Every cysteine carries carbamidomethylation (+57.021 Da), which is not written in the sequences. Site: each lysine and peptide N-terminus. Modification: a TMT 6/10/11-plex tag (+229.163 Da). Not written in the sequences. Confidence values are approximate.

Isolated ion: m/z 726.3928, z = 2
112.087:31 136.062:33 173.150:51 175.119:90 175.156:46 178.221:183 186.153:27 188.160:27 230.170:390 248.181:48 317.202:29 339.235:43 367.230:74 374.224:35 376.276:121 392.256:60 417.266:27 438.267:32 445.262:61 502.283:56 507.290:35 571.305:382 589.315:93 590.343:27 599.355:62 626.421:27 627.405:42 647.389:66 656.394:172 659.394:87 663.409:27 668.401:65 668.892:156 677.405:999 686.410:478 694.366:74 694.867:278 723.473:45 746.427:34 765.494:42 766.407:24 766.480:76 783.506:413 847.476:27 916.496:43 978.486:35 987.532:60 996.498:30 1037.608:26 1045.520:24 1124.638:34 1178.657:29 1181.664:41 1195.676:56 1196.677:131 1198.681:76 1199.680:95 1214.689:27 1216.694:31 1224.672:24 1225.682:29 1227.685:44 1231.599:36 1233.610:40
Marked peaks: 175.119 (y1), 783.506 (y5), 392.256 (y5++), 317.202 (b1), 374.224 (b2), 445.262 (b3), 502.283 (b4), 766.480 (y5-NH3), 1037.608 (y9-H3PO4), 571.305 (b5-H3PO4), 590.343 (b9-H3PO4++), 417.266 (a3), 677.405 (precursor-H3PO4++), 112.087 (immonium R-NH3), 230.170 (intact tag)
Top hit: SGAGS[+79.9663]PPGKR [very strong, 99%]
Modifications: phosphorylation on S5 | Elemental formula: C53[13C]8H105N16[15N]2O20P | Precursor error: +0.8 ppm | Share of listed intensity explained: 44% | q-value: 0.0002 | Protein match: Serine/arginine repetitive matrix protein 2 (Srrm2, Q8BTI8) | Measured neutral mass: 1450.771 Da

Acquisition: Sample origin: Mus musculus. The proteins were cleaved with trypsin. MS/MS on Orbitrap Fusion Lumos, fragmentation by HCD.